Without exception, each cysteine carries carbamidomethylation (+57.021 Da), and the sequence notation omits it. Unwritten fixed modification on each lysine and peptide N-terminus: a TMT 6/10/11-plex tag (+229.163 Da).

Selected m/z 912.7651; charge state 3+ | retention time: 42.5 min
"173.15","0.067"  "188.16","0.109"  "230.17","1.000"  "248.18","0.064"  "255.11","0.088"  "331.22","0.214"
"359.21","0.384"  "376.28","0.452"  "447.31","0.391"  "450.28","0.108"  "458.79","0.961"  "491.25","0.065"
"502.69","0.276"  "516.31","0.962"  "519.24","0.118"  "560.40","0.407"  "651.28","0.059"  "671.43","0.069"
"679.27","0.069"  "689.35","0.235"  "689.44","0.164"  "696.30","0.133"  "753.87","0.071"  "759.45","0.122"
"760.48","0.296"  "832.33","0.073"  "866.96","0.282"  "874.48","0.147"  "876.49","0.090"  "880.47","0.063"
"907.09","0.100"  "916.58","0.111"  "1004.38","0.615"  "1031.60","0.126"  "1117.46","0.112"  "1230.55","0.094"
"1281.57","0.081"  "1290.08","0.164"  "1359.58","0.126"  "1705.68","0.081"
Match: ECCH(ox)GDLLECADDRAELAK (confidence 0.90)
Chemical formula: C105[13C]8H184N30[15N]2O40S3 | Calculated monoisotopic mass: 2735.2719 Da | Precursor error: +0.6 ppm | Explained intensity: 88% | Bonds covered: 15 of 18 | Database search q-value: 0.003 | Precursor neutral mass: 2735.273 Da | Residues whose order the peaks leave open: G5-D6, C10-D12
Annotation:
230.17	intact tag
331.22	a1
359.21	b1
376.28	y1
447.31	y2
450.28	y6-NH3^2
458.79	y6^2
491.25	a2
502.69	b6^2
516.31	y7^2
519.24	b2
560.40	y3
651.28	a3
671.43	y4-H2O
679.27	b3
689.35	y10^2
689.44	y4
753.87	y11^2
760.48	y5
832.33	b4
866.96	y13^2
907.09	prec-NH3^3
916.58	y6
1004.38	b6
1031.60	y7
1117.46	b7
1230.55	b8
1359.58	b9
1705.68	b12

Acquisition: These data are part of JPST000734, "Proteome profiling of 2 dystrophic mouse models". Sample organism: Mus musculus. The sample: strain: C57BL/6 background; material: tibialis anterior muscle; health: mixed: healthy and Duchenne muscular dystrophy models; multiplexed genotypes: wild type, mdx, mdx52 (3 mice each); fraction: IEF fraction 15. Proteins were digested with trypsin. Acquisition: HCD on Q Exactive.